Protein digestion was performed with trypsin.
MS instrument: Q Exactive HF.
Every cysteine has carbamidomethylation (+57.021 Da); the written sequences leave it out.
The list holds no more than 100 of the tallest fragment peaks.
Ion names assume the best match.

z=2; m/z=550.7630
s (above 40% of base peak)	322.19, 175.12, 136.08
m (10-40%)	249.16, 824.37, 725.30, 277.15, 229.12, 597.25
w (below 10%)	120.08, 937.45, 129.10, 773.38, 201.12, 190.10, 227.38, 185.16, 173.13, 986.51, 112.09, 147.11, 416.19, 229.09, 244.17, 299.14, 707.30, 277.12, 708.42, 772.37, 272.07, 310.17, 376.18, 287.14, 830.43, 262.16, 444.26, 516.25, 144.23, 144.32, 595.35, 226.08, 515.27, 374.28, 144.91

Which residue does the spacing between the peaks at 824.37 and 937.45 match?
The spacing comes out at 113.08. That corresponds to leucine or isoleucine (L/I), residue mass 113.08.

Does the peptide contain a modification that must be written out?
No.

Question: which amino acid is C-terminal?
Residue: arginine (R).

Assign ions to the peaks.
175.12: y1, 597.25: y4, 725.30: y5, 824.37: y6, 937.45: y7, 277.15: b2, 249.16: a2, 112.09: Imm-R-NH3, 120.08: Imm-F, 136.08: Imm-Y

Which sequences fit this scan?
YLVQCFDR
Certainty: firm, 99%

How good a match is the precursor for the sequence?
Theory gives m/z 550.7633; the error is then -0.6 ppm.

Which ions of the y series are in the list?
y1, y4, y5, y6 and y7.